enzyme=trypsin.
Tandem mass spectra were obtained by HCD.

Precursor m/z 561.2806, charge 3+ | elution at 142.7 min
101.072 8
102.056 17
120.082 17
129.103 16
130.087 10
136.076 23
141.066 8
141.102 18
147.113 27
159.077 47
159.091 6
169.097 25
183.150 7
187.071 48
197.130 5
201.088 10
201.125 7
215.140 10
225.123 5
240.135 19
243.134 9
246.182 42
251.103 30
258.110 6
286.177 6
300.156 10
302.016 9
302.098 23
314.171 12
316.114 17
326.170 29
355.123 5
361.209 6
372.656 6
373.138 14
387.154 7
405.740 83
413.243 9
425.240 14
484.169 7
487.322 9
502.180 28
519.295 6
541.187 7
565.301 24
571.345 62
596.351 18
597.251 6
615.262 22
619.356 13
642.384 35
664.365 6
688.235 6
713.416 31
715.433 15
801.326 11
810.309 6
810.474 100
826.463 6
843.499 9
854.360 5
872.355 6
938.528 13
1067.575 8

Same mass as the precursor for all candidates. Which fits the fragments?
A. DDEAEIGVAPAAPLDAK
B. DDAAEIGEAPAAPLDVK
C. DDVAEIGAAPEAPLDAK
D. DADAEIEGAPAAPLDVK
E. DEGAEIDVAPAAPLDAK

D, that is, DADAEIEGAPAAPLDVK. The counts of b and y ions that match are 1 for A, 16 for B, 1 for C, 18 for D and 6 for E.

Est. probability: 0.99
Marked peaks: {"y1": 147.113, "y2": 246.182, "y3": 361.209, "y5": 571.345, "y5²⁺": 286.177, "y6": 642.384, "y7": 713.416, "y8": 810.474, "y8²⁺": 405.740, "y10": 938.528, "y11": 1067.575, "b2": 187.071, "b3": 302.098, "b4": 373.138, "b5": 502.180, "b6": 615.262, "b8": 801.326, "b9": 872.355, "y1-H2O": 129.103, "y1-NH3": 130.087, "b4-H2O": 355.123, "b5-H2O": 484.169, "b6-H2O": 597.251, "b9-H2O": 854.360, "a2": 159.077, "internal AP-CO": 141.102, "internal AP": 169.097, "internal AE": 201.088, "internal EI-CO": 215.140, "internal EI-H2O": 225.123, "internal APA": 240.135, "internal EI": 243.134, "internal ADA": 258.110, "internal IEG": 300.156, "internal AEI": 314.171, "internal DAE": 316.114, "internal PLD": 326.170, "internal ADAE": 387.154, "internal PLDV": 425.240, "internal PAAPLD": 565.301, "imm(E)": 102.056}